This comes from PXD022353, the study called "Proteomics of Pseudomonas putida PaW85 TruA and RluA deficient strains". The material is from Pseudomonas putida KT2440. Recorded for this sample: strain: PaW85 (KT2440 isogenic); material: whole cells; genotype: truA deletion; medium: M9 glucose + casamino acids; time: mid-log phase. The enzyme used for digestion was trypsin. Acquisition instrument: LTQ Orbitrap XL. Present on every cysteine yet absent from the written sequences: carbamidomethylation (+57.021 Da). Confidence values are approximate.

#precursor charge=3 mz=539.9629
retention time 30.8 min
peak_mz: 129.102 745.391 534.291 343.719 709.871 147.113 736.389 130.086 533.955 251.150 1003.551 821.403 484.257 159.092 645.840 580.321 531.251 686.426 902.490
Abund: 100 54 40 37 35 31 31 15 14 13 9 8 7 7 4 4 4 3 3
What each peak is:
147.113	y1 +K
686.426	y6
343.719	y6++
902.490	y8 +TD
1003.551	y9 +T
580.321	y11++ +GV
645.840	y12++ +M
709.871	y14++ +GA
745.391	y15++ +A
736.389	b15++
129.102	y1-H2O
130.086	y1-NH3
533.955	precursor-H2O+++
534.291	precursor-NH3+++
Hits:
1. KAGAMGVTTDGRPTKK, probability 99%
Formula: C67H120N22O22S | Mass error: +0.0 ppm | Explained intensity: 91% | Observed mass: 1616.867 Da | Stretches of unproven order: G3-A4, G6-V7, T9-D10, G11-K15